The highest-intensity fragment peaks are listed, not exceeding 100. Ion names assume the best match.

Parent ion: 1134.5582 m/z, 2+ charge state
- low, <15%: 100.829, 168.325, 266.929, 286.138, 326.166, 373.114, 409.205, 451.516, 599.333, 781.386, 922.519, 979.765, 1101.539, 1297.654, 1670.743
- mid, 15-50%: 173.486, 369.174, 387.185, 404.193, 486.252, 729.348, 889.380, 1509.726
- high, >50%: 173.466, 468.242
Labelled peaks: 404.193 = y3 +PC[Carbamidomethyl]K; 729.348 = y6 +PDL; 889.380 = y7 +C[Carbamidomethyl]; 1101.539 = y9 +IV; 1297.654 = y11 +PV; 1509.726 = y13 +PD; 286.138 = b2 +[Carbamyl]-IE; 387.185 = b3 +T; 486.252 = b4 +V; 599.333 = b5 +L; 369.174 = b3-H2O; 468.242 = b4-H2O; 326.166 = internal PDL; 373.114 = internal C[Carbamidomethyl]PD; 409.205 = internal PDPV
Assignment: [Carbamyl]-IETVLC[Carbamidomethyl]PDPVIVC[Carbamidomethyl]PDLPC[Carbamidomethyl]K
Estimated confidence: high, 90%
Chemical formula: C98H162N24O31S3
Theoretical neutral mass: 2267.1000 Da
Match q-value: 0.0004
Observed mass: 2267.102 Da
Order taken from the database: I1-E2, P7-D8, P9-V10, I11-V12, P14-L16, P17-K19

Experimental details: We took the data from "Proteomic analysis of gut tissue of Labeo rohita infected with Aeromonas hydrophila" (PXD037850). The origin of the sample is Labeo rohita. Sample conditions: material: intestine tissue; treatment: vehicle (PBS injection); time: 48 hours post infection. The digest was prepared with trypsin. The peptide ions were fragmented by HCD; the mass spectrometer was Orbitrap Fusion.